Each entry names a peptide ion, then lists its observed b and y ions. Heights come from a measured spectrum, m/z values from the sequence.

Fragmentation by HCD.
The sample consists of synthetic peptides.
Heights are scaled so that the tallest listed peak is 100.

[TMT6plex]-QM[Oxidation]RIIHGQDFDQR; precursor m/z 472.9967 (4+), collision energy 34
120.081	18	immonium F
175.119	10	y1
283.140	3	y4(2+)
303.178	100	y2
331.186	5	b3(2+)
342.202	11	b6(3+)
358.229	3	b1
361.209	4	b7(3+)
387.728	5	b4(2+)
403.896	8	b8(3+)
418.204	19	y3
442.238	25	b9(3+)
444.270	18	b5(2+)
501.723	2	y8(2+)
512.800	15	b6(2+)
529.603	7	b11(3+)
541.311	10	b7(2+)
565.273	15	y4
605.340	2	b8(2+)
662.853	6	b9(2+)
680.300	18	y5
808.358	2	y6
865.380	3	y7

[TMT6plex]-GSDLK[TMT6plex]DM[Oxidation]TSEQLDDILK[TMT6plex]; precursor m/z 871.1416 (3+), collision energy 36
287.192	6	b1
374.224	4	b2
376.276	88	y1
480.300	14	b5(2+)
489.251	61	b3
489.360	50	y2
537.324	6	y7(2+)
537.813	100	b6(2+)
602.335	7	b4
602.444	49	y3
611.331	5	b7(2+)
705.371	3	b9(2+)
717.471	40	y4
769.892	7	b10(2+)
832.498	29	y5
833.922	10	b11(2+)
945.582	18	y6
947.977	4	b13(2+)
1005.491	11	b14(2+)
1062.087	4	y14(2+)
1073.640	6	y7
1074.620	8	b6
1202.683	3	y8
1289.715	11	y9

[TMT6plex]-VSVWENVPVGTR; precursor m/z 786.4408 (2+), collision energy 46
175.119	63	y1
276.167	6	y2
329.239	75	b1
333.188	12	y3
416.271	100	b2
432.257	6	y4
515.339	77	b3
529.309	42	y5
628.378	10	y6
701.418	36	b4
742.421	16	y7
830.461	47	b5
871.463	6	y8
944.504	34	b6
1057.542	5	y9
1243.643	7	y11

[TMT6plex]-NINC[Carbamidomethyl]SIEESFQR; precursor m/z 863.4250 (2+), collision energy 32
175.119	55	y1
303.178	8	y2
344.213	100	b1
398.185	2	y6(2+)
450.246	8	y3
457.297	26	b2
537.278	40	y4
571.340	23	b3
666.321	25	y5
731.371	17	b4
795.363	10	y6
818.403	35	b5

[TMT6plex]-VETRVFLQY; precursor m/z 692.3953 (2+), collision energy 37
182.081	15	y1
310.140	16	y2
329.239	40	b1
358.219	42	b4(2+)
407.753	12	b5(2+)
423.224	4	y3
458.281	63	b2
481.287	34	b6(2+)
537.829	43	b7(2+)
559.329	16	b3
601.858	100	b8(2+)
715.430	7	b4
814.498	4	b5
825.462	7	y6
926.509	85	y7
961.567	12	b6
1055.552	42	y8
1074.651	13	b7
1202.709	3	b8